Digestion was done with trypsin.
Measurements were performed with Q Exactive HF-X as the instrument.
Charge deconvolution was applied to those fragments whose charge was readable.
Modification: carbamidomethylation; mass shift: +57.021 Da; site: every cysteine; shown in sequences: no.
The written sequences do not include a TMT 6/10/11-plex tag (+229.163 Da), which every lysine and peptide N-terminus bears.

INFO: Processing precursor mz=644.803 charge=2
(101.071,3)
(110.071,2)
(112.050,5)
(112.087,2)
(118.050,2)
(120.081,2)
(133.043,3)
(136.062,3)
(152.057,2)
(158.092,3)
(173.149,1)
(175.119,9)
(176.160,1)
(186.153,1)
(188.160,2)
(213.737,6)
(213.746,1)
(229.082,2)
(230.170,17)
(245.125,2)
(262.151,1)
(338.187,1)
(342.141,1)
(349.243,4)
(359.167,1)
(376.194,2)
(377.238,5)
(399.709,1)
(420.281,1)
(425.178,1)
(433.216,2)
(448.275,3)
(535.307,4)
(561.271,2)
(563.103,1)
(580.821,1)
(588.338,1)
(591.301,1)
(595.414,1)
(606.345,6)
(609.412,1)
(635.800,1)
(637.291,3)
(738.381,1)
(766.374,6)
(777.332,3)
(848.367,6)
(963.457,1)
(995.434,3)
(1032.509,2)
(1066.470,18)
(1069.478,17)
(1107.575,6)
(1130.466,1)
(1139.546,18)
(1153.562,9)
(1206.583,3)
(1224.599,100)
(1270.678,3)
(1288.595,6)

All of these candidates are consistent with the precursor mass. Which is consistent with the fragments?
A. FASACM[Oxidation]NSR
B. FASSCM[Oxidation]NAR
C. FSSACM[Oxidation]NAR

Pick A, FASACM[Oxidation]NSR.

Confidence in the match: very strong
Interpreted peaks:
mz,ion
175.119,y1+
262.151,y2+
376.194,y3+
377.238,b1+
448.275,b2+
535.307,b3+
606.345,b4+
766.374,b5+
158.092,y1-NH3+
245.125,y2-NH3+
359.167,y3-NH3+
777.332,y7-CH4SO+
848.367,y8-CH4SO+
588.338,b4-H2O+
963.457,b7-CH4SO+
349.243,a1+
420.281,a2+
738.381,a5+
635.800,precursor-H2O++
1288.595,precursor+
112.087,imm. R-NH3
120.081,imm. F
133.043,imm. C(cam)
230.170,intact tag